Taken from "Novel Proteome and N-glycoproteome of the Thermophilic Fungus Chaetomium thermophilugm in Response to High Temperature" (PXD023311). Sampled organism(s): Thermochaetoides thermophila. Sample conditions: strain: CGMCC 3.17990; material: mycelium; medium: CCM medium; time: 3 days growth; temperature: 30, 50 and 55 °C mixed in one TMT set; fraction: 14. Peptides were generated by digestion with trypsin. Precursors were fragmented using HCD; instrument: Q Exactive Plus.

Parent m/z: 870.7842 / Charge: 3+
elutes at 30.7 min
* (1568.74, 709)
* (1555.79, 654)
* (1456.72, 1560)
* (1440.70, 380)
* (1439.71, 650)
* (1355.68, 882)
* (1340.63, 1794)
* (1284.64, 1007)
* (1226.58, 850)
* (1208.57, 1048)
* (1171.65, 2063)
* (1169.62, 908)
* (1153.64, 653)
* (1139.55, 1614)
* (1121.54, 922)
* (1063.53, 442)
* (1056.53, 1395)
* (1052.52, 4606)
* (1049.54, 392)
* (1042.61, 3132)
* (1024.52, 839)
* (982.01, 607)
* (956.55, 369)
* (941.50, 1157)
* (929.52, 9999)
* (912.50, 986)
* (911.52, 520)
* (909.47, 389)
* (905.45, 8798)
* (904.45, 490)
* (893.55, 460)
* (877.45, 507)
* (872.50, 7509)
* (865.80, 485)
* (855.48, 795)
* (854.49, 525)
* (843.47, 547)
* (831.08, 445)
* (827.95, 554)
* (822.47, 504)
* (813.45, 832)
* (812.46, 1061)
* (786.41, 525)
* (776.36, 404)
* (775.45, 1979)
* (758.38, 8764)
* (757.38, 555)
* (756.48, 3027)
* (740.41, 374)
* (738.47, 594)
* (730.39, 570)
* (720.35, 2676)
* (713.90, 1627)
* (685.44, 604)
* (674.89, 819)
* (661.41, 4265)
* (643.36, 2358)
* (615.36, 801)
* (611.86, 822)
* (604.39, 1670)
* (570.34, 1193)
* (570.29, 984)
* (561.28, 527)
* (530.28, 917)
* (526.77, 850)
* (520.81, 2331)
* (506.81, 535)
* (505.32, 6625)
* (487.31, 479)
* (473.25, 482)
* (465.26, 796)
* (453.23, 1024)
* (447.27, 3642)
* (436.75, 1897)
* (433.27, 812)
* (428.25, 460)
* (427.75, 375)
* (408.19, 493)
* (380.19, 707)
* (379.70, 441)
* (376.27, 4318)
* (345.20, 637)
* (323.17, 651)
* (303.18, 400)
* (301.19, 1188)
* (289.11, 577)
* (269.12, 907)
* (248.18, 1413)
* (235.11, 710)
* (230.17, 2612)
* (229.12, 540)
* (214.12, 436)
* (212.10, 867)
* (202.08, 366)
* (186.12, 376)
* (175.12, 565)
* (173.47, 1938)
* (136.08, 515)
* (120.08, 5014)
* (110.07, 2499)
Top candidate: (+229.16)-DQGIDFFSSNVELGPNGVEK(+229.16)
Assignment confidence: 99%
Molecular formula: C110[13C]8H182N26[15N]2O38
Theoretical neutral mass: 2609.3379 Da
Precursor error: -2.7 ppm
Bond coverage: 19 of 19
Protein match: Malate dehydrogenase (CTHT_0032190, G0S4Z3)
Precursor neutral mass: 2609.331 Da
Stretches of unproven order: none
Assigned peaks: 120.08 -> imm. F, 186.12 -> int(NV-CO), 202.08 -> int(SN), 212.10 -> int(PN), 214.12 -> int(NV), 229.12 -> int(ID), 230.17 -> cleaved tag, 235.11 -> int(FS), 269.12 -> int(GPN), 289.11 -> int(SSN), 345.20 -> b1, 376.27 -> y1, 427.75 -> y6-H2O^2+, 428.25 -> y6-NH3^2+, 436.75 -> y6^2+, 465.26 -> y7^2+, 473.25 -> b2, 487.31 -> y2-H2O, 505.32 -> y2, 530.28 -> b3, 604.39 -> y3, 615.36 -> a4, 643.36 -> b4, 661.41 -> y4, 730.39 -> a5, 758.38 -> b5, 775.45 -> y5, 854.49 -> y6-H2O, 855.48 -> y6-NH3, 872.50 -> y6, 905.45 -> b6, 911.52 -> y7-H2O, 912.50 -> y7-NH3, 929.52 -> y7, 1024.52 -> a7, 1042.61 -> y8, 1052.52 -> b7, 1121.54 -> b8-H2O, 1139.55 -> b8, 1153.64 -> y9-H2O, 1171.65 -> y9, 1208.57 -> b9-H2O, 1226.58 -> b9, 1340.63 -> b10, 1568.74 -> b12